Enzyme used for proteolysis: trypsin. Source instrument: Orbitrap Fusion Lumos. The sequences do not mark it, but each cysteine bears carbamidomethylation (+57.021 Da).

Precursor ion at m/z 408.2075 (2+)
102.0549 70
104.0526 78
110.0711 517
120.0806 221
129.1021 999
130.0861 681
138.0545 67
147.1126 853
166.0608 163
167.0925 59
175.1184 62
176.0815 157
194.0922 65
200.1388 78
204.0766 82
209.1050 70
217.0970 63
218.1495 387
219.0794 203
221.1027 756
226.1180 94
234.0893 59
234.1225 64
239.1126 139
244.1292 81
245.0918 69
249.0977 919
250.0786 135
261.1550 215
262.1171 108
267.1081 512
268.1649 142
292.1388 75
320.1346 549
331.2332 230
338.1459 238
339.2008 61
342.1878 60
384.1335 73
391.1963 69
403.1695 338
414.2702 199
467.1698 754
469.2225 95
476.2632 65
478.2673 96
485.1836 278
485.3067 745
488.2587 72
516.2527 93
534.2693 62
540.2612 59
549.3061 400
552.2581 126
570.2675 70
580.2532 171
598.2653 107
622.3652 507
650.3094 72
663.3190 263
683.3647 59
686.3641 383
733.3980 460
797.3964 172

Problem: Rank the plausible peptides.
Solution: EHAM[Oxidation]LAK [99%]

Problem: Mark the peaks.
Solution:
129.10 y1-H2O
249.10 b2-H2O
147.11 y1
467.17 b4-H2O
485.31 y5-CH4SO
130.09 y1-NH3
320.13 b3-H2O
110.07 H immonium
267.11 b2
622.37 y6-CH4SO
549.31 y5
218.15 y2
686.36 y6
485.18 b4
338.15 b3
331.23 y3
219.08 int. AM[Oxidation]
414.27 y4-CH4SO
580.25 b5-H2O
239.11 a2
598.27 b5
478.27 y4
469.22 int. HAM[Oxidation]L
200.14 y2-H2O
104.05 M immonium
209.11 int. HA
102.05 a1
570.27 a5
534.27 b5-CH4SO
234.09 b4-H2O 2+

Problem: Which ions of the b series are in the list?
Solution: b2, b3, b4 and b5.

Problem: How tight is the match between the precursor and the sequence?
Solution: Error -0.3 ppm vs. calculated m/z 408.2076.

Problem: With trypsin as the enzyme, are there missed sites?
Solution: The peptide contains none.